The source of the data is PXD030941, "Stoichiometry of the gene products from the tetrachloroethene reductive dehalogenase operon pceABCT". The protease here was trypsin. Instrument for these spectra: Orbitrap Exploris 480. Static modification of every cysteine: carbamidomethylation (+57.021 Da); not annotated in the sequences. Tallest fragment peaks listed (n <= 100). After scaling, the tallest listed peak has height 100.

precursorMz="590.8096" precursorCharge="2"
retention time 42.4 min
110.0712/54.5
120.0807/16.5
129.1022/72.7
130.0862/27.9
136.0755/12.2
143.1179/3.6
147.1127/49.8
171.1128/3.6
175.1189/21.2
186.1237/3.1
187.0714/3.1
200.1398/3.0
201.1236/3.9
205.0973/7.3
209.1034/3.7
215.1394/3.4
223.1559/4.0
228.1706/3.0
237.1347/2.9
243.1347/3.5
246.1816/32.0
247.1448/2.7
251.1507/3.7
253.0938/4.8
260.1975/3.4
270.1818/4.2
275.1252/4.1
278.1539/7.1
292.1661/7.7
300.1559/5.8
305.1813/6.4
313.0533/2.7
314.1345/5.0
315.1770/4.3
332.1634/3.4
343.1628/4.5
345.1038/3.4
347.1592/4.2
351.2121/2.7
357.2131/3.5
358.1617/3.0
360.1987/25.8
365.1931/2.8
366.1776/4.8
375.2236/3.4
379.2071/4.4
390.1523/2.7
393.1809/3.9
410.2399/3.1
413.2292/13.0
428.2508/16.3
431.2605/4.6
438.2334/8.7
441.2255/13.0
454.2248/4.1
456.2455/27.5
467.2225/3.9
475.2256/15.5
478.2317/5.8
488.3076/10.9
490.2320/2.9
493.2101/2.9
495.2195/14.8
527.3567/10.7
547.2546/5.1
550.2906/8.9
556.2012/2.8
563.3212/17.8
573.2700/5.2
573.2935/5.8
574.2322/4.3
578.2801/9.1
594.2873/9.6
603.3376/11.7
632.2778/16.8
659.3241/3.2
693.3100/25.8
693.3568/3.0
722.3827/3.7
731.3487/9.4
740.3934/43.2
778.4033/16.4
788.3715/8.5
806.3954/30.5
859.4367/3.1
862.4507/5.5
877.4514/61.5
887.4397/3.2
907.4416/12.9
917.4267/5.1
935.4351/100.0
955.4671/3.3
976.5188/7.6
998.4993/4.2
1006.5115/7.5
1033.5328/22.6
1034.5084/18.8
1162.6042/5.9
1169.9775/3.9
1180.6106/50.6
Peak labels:
* 110.0712 = Imm-H
* 120.0807 = Imm-F
* 129.1022 = y1-H2O
* 130.0862 = y1-NH3
* 147.1127 = y1
* 205.0973 = b2
* 215.1394 = int. LE-CO
* 228.1706 = y2-H2O
* 237.1347 = int. VH
* 243.1347 = int. LE
* 246.1816 = y2
* 253.0938 = int. HD
* 275.1252 = int. HH
* 347.1592 = b6++
* 357.2131 = y3-H2O
* 358.1617 = int. DLE
* 366.1776 = int. HDL
* 375.2236 = y3
* 390.1523 = int. HHD
* 413.2292 = a4
* 441.2255 = b4
* 488.3076 = y4
* 495.2195 = int. HDLE
* 550.2906 = a5
* 578.2801 = b5
* 603.3376 = y5
* 693.3100 = b6
* 722.3827 = y6-H2O
* 740.3934 = y6
* 778.4033 = a7
* 806.3954 = b7
* 859.4367 = y7-H2O
* 877.4514 = y7
* 907.4416 = a8
* 917.4267 = b8-H2O
* 935.4351 = b8
* 976.5188 = y8
* 1006.5115 = a9
* 1033.5328 = y9
* 1034.5084 = b9
* 1180.6106 = parent
Rank 1: FGVHHDLEVK
Match probability: 99%
Mods: none
Formula: C54H81N15O15
Calculated monoisotopic mass: 1179.6037 Da
Bonds covered: 9 of 9
Precursor neutral mass: 1179.605 Da
Residues whose order the peaks leave open: none